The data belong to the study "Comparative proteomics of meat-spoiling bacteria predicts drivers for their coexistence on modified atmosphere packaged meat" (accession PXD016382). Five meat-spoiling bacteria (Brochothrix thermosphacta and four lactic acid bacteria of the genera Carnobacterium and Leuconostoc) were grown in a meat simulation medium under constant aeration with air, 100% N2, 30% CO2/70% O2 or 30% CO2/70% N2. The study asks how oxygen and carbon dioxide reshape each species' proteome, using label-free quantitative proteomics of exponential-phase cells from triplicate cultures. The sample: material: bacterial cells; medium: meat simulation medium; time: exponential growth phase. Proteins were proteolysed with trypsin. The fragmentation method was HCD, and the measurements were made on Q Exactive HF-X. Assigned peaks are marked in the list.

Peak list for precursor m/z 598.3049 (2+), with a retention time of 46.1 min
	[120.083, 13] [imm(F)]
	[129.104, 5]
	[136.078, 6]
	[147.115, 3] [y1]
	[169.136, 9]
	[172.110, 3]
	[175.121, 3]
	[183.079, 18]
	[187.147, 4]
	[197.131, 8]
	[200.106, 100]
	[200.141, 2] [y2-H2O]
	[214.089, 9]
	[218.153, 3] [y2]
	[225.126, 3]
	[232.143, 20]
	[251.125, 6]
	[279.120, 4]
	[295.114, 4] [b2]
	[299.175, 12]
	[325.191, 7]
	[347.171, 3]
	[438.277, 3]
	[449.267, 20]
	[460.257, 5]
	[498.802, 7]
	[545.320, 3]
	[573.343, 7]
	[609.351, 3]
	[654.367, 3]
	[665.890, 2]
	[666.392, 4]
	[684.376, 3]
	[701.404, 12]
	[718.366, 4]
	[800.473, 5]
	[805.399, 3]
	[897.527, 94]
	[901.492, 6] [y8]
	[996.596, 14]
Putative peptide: FM[Oxidation]MENPIVAK
Probability: 0.55
Lower-ranked matches: FMM[Oxidation]ENPIVAK (0.30)
Localization is not certain.